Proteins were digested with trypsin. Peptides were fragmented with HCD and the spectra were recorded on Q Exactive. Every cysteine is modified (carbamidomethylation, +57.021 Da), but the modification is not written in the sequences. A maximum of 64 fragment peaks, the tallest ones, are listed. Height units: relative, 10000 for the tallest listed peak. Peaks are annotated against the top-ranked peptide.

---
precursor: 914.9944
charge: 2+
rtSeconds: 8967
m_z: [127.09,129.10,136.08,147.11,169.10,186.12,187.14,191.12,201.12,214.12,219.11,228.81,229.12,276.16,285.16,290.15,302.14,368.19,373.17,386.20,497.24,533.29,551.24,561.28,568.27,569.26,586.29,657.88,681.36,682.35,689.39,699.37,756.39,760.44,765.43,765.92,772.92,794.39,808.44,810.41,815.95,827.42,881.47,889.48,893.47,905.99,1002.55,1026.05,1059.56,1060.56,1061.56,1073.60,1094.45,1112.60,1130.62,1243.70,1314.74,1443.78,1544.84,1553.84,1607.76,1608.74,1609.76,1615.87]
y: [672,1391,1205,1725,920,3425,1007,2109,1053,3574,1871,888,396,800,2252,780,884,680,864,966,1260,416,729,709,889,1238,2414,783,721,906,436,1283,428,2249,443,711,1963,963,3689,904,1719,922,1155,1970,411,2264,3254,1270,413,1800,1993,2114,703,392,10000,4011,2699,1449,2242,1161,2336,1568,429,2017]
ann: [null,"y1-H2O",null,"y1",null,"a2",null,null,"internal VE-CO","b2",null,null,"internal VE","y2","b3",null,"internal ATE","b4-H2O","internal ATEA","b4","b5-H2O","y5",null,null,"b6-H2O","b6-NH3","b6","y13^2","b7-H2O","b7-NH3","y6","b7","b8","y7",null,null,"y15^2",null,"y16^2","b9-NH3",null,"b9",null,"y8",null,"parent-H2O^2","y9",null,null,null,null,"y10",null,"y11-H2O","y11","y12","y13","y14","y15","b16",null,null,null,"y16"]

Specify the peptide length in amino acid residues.
18 amino acid residues.

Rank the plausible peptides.
NVATEALGALEARTGVEK - 0.99

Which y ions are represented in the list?
y1, y2, y5, y6, y7, y8, y9, y10, y11, y12, y13, y14, y15 and y16.

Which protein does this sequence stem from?
Receptor expression-enhancing protein 6 (Reep6, Q9JM62), residues 16 to 33.

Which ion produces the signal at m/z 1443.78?
mz=1443.78; ion=y14; description=the last 14 residues (EALGALEARTGVEK), charge 1+

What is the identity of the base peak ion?
The ion observed at m/z 1130.62 is y11. It represents the last 11 residues (GALEARTGVEK), charge 1+.